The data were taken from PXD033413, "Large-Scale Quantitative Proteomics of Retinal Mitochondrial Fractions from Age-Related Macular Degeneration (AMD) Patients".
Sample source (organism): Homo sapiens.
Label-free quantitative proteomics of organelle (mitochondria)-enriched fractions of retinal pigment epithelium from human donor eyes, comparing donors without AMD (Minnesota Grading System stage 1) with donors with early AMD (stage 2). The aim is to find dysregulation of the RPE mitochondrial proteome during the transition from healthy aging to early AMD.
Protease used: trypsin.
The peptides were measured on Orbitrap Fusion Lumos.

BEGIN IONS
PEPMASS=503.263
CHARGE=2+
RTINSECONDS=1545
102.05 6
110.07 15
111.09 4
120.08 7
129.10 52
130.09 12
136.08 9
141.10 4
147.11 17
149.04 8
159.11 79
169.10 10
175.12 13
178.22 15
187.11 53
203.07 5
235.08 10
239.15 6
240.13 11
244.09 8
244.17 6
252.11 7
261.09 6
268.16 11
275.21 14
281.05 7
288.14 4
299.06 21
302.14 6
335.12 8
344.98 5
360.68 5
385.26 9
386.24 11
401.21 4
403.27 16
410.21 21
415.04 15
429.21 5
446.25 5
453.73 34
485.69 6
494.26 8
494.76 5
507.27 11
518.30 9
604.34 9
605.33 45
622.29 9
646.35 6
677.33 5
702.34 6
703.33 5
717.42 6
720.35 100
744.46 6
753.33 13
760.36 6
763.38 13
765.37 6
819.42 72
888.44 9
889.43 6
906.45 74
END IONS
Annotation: y1 = 147.11 | y2 = 275.21 | y3 = 403.27 | y4 = 518.30 | y5 = 605.33 | y6 = 720.35 | y6++ = 360.68 | y7 = 819.42 | y7++ = 410.21 | y8 = 906.45 | y8++ = 453.73 | b2 = 187.11 | b4 = 401.21 | y1-H2O = 129.10 | y1-NH3 = 130.09 | y3-H2O = 385.26 | y3-NH3 = 386.24 | y6-H2O = 702.34 | y6-NH3 = 703.33 | y8-H2O = 888.44 | y8-NH3 = 889.43 | b2-H2O = 169.10 | b3-H2O = 268.16 | a2 = 159.11 | precursor-H2O++ = 494.26 | internal DS = 203.07 | internal DQ = 244.09 | internal SVD = 302.14
Hits:
* VSVDSDQKK (99%)
Modifications: none
Theoretical neutral mass: 1004.5138 Da
Backbone bonds with an ion: 8 of 8
From protein: Integrin alpha-V (ITGAV, P06756)
Protein positions: 638-646
Species: Homo sapiens
Cleavage: one end was not made by the enzyme
Residues the ladder does not order: none